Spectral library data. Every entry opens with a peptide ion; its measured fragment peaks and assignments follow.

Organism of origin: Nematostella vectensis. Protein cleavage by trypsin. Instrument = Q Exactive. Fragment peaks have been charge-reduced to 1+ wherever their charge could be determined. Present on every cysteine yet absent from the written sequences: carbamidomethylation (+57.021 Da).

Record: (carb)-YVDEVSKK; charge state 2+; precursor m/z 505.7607
> 136.0757 999 (immonium Y)
> 1009.5004 979
> 705.3780 885 (y6+)
> 1011.5463 872
> 179.0815 831 (a1+)
> 207.0763 830 (b1+)
> 967.5135 585
> 235.1437 556
> 129.1023 499 (y1-H2O+)
> 86.0970 454
> 143.1179 428
> 72.0814 409 (immonium V)
> 804.4412 406 (y7+)
> 159.0915 297
> 84.0812 237 (immonium K-NH3)
> 73.4385 221
> 147.1127 206 (y1+)
> 70.0658 193
> 170.0604 188
> 104.0533 185
> 216.1338 180
> 263.1392 165
> 130.0863 155 (y1-NH3+)
> 665.3260 155
> 110.0715 152
> 362.2395 151 (y3+)
> 214.1551 145
> 175.1191 144
> 261.1243 124
> 369.7220 122
> 120.0811 116
> 590.3510 110 (y5+)
> 402.7274 110 (y7++)
> 344.1446 101 (int(VDE))
> 143.0813 97
> 461.3064 94 (y4+)
> 435.2432 84
> 275.2072 83 (y2+)
> 73.4343 80
> 497.2483 79 (parent-NH3++)
> 535.2264 73
> 245.0772 71
> 101.0712 69
> 156.0767 68
> 234.1443 68
> 130.0654 68
> 133.0435 65
> 318.1197 61
> 207.1107 60
> 687.3675 43 (y6-H2O+)
> 242.1500 42
> 185.1649 42
> 470.2478 40
> 179.0665 40
> 289.1196 39
> 215.1390 38
> 468.7664 38
> 739.4203 38
> 341.1541 38
> 74.0606 37
> 84.0450 37 (immonium E-H2O)
> 569.3152 37
> 219.1329 36
> 102.0553 36 (immonium E)
Match confidence: 90%